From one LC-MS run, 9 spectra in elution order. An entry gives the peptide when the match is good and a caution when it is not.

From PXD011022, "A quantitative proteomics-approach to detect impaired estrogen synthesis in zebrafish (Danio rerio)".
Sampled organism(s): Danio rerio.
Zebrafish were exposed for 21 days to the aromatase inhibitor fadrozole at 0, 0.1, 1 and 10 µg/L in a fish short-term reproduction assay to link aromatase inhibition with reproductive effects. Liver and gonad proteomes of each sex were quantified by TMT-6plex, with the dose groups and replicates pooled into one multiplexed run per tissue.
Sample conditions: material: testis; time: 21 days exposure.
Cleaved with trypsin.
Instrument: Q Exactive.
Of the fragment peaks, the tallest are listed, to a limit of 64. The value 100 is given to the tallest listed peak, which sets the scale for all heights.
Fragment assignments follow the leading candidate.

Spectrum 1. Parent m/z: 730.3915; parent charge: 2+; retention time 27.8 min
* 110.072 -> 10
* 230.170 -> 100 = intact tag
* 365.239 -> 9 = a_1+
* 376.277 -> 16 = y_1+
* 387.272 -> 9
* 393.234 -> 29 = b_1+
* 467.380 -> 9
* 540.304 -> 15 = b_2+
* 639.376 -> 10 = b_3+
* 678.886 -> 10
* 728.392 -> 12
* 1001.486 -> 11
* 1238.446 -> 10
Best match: [TMT6plex]-YFVTGGDDK[TMT6plex]
Confidence in the match: leaning
Alternative assignments: none

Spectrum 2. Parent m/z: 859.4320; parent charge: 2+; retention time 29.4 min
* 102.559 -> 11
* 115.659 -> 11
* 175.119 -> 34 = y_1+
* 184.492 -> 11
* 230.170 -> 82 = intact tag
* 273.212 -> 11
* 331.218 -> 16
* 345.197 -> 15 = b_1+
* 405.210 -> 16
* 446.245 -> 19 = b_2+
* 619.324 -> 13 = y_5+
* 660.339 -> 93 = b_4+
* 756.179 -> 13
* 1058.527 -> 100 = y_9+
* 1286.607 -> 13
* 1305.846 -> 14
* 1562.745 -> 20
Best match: [TMT6plex]-DTVDPVQDEMLAR
Confidence in the match: fairly confident
Alternative assignments: none

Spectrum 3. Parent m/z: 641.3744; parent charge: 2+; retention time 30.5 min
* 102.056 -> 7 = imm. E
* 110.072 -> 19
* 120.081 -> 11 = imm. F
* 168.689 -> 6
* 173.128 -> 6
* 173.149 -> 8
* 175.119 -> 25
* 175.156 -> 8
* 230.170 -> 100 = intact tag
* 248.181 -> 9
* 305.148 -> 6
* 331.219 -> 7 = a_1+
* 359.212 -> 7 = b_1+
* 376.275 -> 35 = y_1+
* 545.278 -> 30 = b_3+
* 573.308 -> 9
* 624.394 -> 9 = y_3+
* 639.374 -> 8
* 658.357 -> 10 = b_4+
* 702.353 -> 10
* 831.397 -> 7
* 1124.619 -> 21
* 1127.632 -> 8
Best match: [TMT6plex]-EGELTFK[TMT6plex]
Confidence in the match: tentative
Alternative assignments: none

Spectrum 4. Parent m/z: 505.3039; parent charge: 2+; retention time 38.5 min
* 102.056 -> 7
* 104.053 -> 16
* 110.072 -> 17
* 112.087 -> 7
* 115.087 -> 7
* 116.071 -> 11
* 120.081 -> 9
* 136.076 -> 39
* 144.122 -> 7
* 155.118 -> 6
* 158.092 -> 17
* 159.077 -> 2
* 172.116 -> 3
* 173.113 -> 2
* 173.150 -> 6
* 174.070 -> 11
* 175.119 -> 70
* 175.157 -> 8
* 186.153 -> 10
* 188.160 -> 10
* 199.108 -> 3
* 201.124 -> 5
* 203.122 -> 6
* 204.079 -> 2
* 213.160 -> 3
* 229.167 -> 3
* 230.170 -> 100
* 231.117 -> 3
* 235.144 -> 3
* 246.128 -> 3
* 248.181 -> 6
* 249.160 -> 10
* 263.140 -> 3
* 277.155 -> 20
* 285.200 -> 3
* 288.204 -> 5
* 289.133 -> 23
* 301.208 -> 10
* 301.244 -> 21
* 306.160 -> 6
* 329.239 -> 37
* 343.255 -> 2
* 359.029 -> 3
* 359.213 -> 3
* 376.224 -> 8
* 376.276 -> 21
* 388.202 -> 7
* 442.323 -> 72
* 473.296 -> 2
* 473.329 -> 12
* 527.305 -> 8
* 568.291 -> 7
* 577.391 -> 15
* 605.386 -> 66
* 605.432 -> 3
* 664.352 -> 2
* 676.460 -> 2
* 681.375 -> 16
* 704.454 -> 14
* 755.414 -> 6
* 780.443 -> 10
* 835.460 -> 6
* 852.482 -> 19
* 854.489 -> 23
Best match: no confident match

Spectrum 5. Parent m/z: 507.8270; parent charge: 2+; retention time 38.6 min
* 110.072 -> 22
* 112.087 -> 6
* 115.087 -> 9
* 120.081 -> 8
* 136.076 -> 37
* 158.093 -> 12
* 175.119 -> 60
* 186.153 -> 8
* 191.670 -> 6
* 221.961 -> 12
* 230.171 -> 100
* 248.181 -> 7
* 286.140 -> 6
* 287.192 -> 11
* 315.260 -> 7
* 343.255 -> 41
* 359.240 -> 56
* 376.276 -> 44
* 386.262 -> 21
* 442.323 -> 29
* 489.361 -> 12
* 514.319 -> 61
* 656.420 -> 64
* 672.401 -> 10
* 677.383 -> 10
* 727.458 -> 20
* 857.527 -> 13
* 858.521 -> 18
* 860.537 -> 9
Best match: no confident match

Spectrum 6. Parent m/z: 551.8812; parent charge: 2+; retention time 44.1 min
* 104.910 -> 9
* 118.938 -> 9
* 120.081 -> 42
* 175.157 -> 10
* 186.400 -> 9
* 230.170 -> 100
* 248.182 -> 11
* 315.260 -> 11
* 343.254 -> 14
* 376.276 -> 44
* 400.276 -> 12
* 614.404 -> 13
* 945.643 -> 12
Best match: no confident match

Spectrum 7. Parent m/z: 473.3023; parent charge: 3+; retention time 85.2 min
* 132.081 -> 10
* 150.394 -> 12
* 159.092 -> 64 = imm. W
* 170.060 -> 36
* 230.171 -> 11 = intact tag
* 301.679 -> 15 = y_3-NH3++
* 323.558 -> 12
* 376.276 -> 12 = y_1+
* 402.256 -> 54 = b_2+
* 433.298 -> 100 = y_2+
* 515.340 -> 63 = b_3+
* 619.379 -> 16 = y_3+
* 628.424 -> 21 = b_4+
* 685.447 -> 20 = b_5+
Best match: [TMT6plex]-TAILGLWGK[TMT6plex] selected as M+1
Confidence in the match: fairly confident
Alternative assignments: none

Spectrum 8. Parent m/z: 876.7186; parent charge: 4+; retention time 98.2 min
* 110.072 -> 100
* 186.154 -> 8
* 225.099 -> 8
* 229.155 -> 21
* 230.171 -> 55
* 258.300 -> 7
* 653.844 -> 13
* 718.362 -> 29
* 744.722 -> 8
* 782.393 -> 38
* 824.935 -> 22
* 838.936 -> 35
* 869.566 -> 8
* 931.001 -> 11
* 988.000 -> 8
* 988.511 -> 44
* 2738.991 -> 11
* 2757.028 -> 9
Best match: no confident match

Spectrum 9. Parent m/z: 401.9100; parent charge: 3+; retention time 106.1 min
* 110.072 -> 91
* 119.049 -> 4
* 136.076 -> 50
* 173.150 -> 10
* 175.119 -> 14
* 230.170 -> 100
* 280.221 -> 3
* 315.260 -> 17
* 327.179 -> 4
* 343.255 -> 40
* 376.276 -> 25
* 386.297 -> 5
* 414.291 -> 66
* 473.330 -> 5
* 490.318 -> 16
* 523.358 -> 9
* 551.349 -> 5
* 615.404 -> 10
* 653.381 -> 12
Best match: unknown